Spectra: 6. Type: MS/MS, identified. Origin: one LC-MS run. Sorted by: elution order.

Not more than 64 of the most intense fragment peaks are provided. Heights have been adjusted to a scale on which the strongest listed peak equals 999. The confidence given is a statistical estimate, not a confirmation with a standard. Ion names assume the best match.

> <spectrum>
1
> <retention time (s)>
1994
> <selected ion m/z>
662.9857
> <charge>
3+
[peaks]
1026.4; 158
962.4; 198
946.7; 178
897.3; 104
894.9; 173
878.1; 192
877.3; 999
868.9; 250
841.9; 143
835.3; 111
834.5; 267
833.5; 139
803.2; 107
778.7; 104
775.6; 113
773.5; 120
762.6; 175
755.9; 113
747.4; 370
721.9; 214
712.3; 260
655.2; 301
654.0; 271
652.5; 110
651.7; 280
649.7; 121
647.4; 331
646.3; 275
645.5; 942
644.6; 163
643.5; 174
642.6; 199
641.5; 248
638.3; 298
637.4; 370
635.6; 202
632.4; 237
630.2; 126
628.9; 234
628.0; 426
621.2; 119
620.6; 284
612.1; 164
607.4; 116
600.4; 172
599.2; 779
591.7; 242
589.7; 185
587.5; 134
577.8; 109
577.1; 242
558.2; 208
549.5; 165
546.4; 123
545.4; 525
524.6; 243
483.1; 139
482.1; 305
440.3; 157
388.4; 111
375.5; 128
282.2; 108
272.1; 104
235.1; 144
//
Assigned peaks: y5 = 545.4; y6 +S = 632.4; y7 +D = 747.4; y8 +S = 834.5; y9 +Q = 962.4; y9 2+ = 482.1; y15 2+ = 833.5; y16 2+ +S = 877.3; b2 +YA = 235.1; b13 2+ = 721.9; y8 iso1 = 835.3
Call: YASSRFPSEQSDSPSSVR
Match confidence: 99%
Matched intensity: 24%
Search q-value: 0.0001

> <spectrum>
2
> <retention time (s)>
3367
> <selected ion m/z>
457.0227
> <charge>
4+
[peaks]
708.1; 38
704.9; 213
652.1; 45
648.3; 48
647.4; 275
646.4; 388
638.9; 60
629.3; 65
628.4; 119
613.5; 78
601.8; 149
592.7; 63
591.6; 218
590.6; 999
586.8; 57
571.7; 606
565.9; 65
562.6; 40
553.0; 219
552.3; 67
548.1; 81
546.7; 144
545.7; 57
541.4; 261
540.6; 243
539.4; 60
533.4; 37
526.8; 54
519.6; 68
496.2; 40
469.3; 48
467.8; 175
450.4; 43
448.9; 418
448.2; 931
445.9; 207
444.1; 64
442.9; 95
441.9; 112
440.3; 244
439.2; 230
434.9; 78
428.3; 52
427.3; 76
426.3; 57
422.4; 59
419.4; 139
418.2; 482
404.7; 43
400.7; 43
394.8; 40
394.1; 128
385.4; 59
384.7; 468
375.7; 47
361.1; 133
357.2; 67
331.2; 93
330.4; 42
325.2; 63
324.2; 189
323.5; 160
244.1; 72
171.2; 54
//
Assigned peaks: y3 +ALK = 331.2; y4 +S = 418.2; y6 +PM = 646.4; b2 +LG = 171.2; b10 3+ = 361.1; b11 2+ +V = 590.6; b12 2+ +P = 638.9; b13 2+ +M = 704.9; y6-H2O = 628.4; b11 3+ or b4-H2O = 394.1; y10 2+ or y16 3+ = 571.7; y4 iso1 = 419.4
Call: LGLKPSSLHFVPMSALK
Match confidence: 95%
Matched intensity: 34%
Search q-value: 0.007

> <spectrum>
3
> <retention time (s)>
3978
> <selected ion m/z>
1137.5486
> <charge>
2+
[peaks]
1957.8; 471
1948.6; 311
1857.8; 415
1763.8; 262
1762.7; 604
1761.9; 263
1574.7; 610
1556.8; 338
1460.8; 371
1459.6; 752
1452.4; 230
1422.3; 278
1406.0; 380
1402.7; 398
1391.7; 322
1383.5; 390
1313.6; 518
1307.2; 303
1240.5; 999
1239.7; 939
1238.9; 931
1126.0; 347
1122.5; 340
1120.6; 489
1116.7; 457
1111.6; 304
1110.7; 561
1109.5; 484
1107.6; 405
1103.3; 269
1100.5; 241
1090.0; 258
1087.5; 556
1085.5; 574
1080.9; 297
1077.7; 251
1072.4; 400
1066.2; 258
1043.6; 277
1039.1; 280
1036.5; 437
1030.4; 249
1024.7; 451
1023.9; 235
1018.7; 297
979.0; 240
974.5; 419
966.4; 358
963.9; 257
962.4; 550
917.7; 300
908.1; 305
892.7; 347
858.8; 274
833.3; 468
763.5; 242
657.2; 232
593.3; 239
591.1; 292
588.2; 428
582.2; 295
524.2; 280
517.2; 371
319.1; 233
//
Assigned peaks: y3 +DGK = 319.1; y5 +VV = 517.2; y6 +A = 588.2; y9 +GST = 833.3; y10 +E = 962.4; y11 +F = 1109.5; y17 = 1761.9; y18 2+ +W = 974.5; b10 = 1036.5; b6-H2O = 582.2
Call: VVGAWSTDGYEFEGSTAVVDGK
Match confidence: 90%
Matched intensity: 16%
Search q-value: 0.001

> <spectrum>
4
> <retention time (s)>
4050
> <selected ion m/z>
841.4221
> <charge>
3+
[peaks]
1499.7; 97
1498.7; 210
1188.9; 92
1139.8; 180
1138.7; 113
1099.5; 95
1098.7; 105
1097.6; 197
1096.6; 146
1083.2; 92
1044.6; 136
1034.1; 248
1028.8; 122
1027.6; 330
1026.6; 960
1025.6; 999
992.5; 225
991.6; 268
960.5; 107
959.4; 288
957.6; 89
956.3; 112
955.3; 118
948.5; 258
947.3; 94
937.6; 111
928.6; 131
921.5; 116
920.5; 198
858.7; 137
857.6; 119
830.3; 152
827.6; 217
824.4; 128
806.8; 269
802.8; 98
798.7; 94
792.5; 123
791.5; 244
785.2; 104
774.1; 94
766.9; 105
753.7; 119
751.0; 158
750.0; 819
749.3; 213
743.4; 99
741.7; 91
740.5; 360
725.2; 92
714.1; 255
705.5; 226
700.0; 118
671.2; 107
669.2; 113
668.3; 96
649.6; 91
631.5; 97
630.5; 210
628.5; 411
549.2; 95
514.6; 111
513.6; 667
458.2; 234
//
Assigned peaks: y6 = 630.5; y7 +I = 743.4; y8 +N = 857.6; y9 +A = 928.6; y10 +P = 1025.6; y10 2+ = 513.6; y11 +A = 1096.6; y11 2+ = 549.2; y15 2+ = 802.8; b11 2+ = 649.6; b12 2+ +E = 714.1; b13 2+ +A = 749.3; b17 2+ = 947.3; b22 2+ = 1188.9; b13-H2O 2+ = 740.5; b15-H2O 2+ = 824.4; y6 iso1 = 631.5
Call: ASYSM[+15.9949]EFSKYSEAPANIAEAIVK
Match confidence: 90%
Matched intensity: 30%
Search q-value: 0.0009

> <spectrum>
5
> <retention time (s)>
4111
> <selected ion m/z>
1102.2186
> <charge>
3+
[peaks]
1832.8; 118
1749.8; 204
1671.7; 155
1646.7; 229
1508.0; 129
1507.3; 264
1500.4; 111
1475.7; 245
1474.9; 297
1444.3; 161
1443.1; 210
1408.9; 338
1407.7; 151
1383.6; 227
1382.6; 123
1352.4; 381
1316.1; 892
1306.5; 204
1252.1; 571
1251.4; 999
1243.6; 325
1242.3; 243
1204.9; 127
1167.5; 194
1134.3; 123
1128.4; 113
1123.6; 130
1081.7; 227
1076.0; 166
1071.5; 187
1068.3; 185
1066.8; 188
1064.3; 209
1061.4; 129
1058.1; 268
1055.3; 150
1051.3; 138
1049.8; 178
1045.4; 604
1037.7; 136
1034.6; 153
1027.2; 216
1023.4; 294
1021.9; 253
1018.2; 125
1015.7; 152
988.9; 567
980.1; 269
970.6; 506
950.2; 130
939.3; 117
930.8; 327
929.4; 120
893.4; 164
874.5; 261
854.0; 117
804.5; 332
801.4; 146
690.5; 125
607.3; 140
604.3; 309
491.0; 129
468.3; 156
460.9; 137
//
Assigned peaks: y6 = 690.5; y9 +APY = 1021.9; y13 = 1474.9; y18 2+ = 1023.4; y21 2+ +EAS = 1167.5; y23 2+ +PA = 1251.4; y24 2+ +E = 1316.1; y26 2+ +LA = 1407.7; y26 3+ = 939.3; y27 2+ +A = 1443.1; y28 2+ +Q = 1507.3; b5 = 604.3; b7 +AE = 804.5; y13 iso1 = 1475.7
Call: YQQALAEPAEASYHVATPELNAPYIAEMAR
Match confidence: 90%
Matched intensity: 31%
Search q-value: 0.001

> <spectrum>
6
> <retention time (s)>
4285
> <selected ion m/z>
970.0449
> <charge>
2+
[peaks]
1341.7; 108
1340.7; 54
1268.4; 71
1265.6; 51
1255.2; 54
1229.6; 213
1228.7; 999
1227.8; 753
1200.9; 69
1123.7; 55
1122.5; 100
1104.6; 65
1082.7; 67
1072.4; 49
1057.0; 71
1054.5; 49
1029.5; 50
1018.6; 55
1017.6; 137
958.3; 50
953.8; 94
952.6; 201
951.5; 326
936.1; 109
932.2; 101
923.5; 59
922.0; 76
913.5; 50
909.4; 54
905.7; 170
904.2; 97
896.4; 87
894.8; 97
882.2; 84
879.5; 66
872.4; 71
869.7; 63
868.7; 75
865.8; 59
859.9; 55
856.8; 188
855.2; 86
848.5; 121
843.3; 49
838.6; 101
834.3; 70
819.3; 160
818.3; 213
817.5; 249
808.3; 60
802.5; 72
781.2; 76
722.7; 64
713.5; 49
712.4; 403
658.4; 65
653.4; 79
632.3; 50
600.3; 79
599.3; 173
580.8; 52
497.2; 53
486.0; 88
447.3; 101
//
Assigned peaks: y4 = 447.3; y7 +C[+57.0215]PL = 817.5; y9 +TV = 1017.6; y11 +PL = 1227.8; y12 +I = 1340.7; y16 2+ = 913.5; b5 = 599.3; b6 +I = 712.4; b10 = 1122.5; b10-H2O = 1104.6; b11-NH3 = 1265.6; b5 iso1 = 600.3; b6 iso1 = 713.5; y9 iso1 = 1018.6
Call: LIDEQIPLTVC[+57.0215]PLSNVK
Match confidence: 90%
Matched intensity: 30%
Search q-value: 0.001

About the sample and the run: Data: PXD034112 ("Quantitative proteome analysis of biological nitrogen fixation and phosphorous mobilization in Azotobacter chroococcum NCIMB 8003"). The sample: organism: Azotobacter chroococcum; strain: NCIMB 8003; material: cells. Protease for the digest: trypsin. MS/MS on Orbitrap Fusion, fragmentation by CID. Expect fragment mass errors of up to 0.5 m/z.